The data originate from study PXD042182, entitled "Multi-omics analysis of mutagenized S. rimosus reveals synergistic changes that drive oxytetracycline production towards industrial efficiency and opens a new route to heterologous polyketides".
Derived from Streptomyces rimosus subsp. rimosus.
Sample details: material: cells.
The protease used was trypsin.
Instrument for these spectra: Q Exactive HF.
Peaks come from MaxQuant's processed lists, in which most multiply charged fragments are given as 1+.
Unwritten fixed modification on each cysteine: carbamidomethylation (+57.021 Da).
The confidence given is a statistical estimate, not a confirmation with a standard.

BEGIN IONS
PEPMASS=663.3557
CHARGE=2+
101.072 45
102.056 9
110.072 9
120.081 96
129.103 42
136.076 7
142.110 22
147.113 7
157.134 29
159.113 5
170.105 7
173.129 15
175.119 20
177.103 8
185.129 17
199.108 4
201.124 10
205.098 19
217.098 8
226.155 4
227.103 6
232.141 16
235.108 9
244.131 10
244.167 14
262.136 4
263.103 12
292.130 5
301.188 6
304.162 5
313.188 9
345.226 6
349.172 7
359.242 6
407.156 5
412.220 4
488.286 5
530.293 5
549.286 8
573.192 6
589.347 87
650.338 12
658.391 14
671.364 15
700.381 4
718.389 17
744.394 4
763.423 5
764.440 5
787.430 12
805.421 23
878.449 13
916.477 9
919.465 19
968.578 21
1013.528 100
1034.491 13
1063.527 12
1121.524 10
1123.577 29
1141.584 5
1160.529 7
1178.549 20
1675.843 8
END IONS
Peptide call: AIQPEEGLEAIR (confidence 0.99)
Precursor error: -1.4 ppm | Intensity explained: 31% | Bond coverage: 8 of 11 | Organism: Streptomyces rimosus | Residues whose order the peaks leave open: A1-I2, G7-L8, A10-I11
Assignments: 101.072 = immonium Q; 102.056 = immonium E; 157.134 = a2; 175.119 = y1; 185.129 = b2; 313.188 = b3; 359.242 = y3; 488.286 = y4; 658.391 = y6; 787.430 = y7; 916.477 = y8; 1013.528 = y9; 1123.577 = y10-H2O; 1141.584 = y10